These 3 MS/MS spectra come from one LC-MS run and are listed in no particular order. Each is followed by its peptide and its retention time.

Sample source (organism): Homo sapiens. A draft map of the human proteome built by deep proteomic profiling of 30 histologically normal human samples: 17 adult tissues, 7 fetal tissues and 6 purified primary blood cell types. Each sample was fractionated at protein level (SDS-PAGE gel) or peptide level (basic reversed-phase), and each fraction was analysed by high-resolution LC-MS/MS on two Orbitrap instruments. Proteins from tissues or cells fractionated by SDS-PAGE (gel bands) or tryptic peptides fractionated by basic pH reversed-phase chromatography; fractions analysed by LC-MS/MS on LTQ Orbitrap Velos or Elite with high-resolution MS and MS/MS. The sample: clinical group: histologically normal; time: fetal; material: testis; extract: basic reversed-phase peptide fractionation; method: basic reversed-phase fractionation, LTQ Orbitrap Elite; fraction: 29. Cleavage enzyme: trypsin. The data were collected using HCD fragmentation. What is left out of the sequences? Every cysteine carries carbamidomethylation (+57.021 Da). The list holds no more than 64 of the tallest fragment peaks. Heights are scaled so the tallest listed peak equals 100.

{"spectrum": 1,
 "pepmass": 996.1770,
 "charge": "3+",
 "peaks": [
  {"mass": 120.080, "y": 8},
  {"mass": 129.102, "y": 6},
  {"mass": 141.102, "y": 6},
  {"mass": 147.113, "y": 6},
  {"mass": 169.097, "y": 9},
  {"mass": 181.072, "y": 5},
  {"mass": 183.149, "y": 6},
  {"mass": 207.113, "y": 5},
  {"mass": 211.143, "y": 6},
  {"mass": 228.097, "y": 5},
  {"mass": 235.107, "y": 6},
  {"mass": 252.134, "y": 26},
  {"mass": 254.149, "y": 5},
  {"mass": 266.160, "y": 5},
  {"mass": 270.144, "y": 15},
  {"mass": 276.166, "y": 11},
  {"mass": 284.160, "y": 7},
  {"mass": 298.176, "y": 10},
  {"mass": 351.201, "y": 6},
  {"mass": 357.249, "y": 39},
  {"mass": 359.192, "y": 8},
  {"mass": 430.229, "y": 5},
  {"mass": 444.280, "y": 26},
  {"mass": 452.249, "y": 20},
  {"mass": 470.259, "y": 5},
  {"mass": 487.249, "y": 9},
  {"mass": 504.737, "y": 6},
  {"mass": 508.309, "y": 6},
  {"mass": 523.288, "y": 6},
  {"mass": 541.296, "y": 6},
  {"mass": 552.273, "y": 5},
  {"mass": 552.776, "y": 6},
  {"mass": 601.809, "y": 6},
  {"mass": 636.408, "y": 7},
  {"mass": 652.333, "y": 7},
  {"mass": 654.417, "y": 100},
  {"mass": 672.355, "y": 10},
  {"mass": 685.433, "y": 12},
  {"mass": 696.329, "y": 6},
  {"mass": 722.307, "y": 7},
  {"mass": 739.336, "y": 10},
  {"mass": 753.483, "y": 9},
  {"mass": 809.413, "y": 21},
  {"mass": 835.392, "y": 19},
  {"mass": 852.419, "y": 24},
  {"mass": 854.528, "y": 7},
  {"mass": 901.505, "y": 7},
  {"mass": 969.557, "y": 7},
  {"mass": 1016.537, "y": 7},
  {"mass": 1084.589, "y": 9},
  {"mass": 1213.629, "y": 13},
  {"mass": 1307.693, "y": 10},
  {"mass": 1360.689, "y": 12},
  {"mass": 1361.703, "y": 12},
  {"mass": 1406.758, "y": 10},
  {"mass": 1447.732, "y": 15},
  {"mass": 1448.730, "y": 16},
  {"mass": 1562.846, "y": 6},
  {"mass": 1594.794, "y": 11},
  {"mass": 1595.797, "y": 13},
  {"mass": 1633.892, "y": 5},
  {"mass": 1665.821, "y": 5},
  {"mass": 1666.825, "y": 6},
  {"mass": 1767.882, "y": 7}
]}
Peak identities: F immonium (120.080), y1-H2O (129.102), internal PA-CO (141.102), y1 (147.113), internal PA (169.097), b1 (181.072), internal IP-CO (183.149), internal FS-CO (207.113), internal IP (211.143), internal FS (235.107), internal PAT-H2O (252.134), internal PAT (270.144), internal TVP (298.176), y3 (357.249), internal KSDV (430.229), y4 (444.280), internal PATVT (470.259), internal PLSPL (508.309), internal PATVTA (541.296), b10-H2O(2+) (552.273), b10-NH3(2+) (552.776), b11-H2O(2+) (601.809), y6-H2O (636.408), b12-H2O(2+) (652.333), y6 (654.417), b6-NH3 (722.307), b6 (739.336), y7 (753.483), b7-NH3 (835.392), b7 (852.419), y8 (854.528), y9 (969.557), y10 (1084.589), y11 (1213.629), y12 (1360.689), y12 13C (1361.703), y13 (1447.732), y13 13C (1448.730), y14 (1594.794), y14 13C (1595.797), y15 (1665.821), y15 13C (1666.825)
Best candidate: [Carbamyl]-HKSDVEIPATVTAFSFEDDTVPLSPLK - 99%
Elution time: 60.5 minutes

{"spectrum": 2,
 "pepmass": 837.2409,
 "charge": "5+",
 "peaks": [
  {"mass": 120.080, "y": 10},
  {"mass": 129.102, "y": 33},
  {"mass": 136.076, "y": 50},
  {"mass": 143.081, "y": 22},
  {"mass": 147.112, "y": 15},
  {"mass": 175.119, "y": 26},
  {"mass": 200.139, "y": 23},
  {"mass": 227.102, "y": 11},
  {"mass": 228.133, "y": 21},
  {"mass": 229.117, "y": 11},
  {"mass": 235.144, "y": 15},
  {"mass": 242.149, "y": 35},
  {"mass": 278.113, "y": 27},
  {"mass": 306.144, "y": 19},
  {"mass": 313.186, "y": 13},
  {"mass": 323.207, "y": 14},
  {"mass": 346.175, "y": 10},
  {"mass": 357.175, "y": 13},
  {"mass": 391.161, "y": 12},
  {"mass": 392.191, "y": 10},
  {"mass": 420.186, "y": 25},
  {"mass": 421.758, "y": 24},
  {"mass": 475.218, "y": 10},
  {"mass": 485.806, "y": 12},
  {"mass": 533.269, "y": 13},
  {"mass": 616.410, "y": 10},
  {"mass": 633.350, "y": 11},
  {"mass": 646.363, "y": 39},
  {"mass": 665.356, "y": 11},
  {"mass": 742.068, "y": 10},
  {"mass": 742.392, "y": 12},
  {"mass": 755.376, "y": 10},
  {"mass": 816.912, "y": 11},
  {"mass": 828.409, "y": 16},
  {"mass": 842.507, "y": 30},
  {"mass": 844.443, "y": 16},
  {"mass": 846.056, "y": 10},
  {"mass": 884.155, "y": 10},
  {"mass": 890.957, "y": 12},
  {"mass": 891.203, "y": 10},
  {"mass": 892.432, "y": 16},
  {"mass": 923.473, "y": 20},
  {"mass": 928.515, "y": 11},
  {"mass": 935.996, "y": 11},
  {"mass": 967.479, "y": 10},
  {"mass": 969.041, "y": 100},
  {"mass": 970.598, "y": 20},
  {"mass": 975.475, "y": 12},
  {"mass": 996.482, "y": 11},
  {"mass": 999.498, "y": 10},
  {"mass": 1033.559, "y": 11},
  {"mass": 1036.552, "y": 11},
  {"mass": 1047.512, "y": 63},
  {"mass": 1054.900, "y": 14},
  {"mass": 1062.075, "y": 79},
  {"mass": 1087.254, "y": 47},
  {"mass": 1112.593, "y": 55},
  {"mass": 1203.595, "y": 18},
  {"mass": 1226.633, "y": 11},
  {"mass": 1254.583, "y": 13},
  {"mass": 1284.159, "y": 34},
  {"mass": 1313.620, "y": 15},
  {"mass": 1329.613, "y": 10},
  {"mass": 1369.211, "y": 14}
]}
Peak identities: F immonium (120.080), Y immonium (136.076), b1 (143.081), y1 (175.119), y3-NH3(2+) (200.139), internal EP (227.102), internal NI (228.133), internal ID (229.117), internal IQ (242.149), internal YN (278.113), b2 (306.144), internal PPK (323.207), internal NIE (357.175), internal EFN (391.161), a3 (392.191), b3 (420.186), y7(2+) (421.758), y8(2+) (485.806), b4 (533.269), y5 (616.410), y16(3+) (646.363), y11(2+) (665.356), y19(3+) (742.068), y7 (842.507), y16(2+) (969.041), y8 (970.598), y17(2+) (1033.559), y28(3+) (1054.900), y18(2+) (1062.075), y29(3+) (1087.254), y19(2+) (1112.593), y22(2+) (1284.159), y24(2+) (1369.211)
Best candidate: [Carbamyl]-VYNIEFNPPKTVGIDDLTGEPLIQREDDKPETVIKR - 99%
Elution time: 55.3 minutes

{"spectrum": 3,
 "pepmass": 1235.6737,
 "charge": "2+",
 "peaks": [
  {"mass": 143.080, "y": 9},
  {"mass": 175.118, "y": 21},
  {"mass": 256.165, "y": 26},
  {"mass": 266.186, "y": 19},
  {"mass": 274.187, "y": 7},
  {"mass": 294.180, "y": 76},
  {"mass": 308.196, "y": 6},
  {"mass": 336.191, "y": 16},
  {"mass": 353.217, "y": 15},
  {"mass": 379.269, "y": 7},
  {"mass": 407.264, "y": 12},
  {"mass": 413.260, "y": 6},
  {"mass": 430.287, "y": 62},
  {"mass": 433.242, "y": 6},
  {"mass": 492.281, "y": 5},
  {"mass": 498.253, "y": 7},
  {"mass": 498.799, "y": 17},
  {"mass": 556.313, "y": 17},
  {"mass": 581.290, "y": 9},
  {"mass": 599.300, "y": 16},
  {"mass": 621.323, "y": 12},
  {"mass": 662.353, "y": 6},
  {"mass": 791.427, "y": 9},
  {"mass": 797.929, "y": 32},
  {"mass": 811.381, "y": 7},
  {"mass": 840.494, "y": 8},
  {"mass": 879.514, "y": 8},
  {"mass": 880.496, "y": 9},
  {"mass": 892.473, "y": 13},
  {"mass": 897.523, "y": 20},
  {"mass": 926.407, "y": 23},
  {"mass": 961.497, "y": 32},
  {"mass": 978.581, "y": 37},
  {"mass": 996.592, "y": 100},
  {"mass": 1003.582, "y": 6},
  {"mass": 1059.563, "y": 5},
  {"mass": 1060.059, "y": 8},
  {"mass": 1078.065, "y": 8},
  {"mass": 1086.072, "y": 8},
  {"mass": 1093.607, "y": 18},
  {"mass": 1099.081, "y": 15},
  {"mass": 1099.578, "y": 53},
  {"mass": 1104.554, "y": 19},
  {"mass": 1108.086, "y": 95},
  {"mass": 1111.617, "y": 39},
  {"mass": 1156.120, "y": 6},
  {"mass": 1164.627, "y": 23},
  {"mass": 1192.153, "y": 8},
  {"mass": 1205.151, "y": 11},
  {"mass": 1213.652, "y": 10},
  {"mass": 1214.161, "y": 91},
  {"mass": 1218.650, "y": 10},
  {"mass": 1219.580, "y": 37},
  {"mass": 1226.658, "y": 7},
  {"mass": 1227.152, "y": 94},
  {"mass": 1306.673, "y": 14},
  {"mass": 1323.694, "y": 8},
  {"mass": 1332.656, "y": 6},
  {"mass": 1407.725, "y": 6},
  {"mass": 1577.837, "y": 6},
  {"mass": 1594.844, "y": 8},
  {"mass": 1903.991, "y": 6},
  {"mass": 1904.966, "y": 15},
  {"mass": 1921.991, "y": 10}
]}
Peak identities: b1 (143.080), y1 (175.118), b2 (256.165), y2 (274.187), internal PPV (294.180), internal LPP (308.196), b3 (353.217), internal LPPV (407.264), y3-NH3 (413.260), y3 (430.287), internal PPVPT (492.281), internal PTEGL (498.253), internal PVPTEG (581.290), internal PTEGLT (599.300), internal PPVPTE (621.323), y12(2+) (662.353), y15(2+) (797.929), y8-H2O (879.514), y8-NH3 (880.496), y8 (897.523), y18(2+) (961.497), y9-H2O (978.581), y9 (996.592), y20(2+) (1059.563), y20(2+) 13C (1060.059), y10-H2O (1093.607), b21(2+) (1099.081), y21-NH3(2+) (1099.578), y21(2+) (1108.086), y10 (1111.617), y22-NH3(2+) (1156.120), y22(2+) (1164.627), p-NH3(2+) (1227.152), y12-NH3 (1306.673), y12 (1323.694), y13-NH3 (1407.725), y15 (1594.844), y18-H2O (1903.991), y18-NH3 (1904.966), y18 (1921.991)
Best candidate: [Carbamyl]-VLPPVPTEGLTPDDVPALADRVR - 99%
Elution time: 61.7 minutes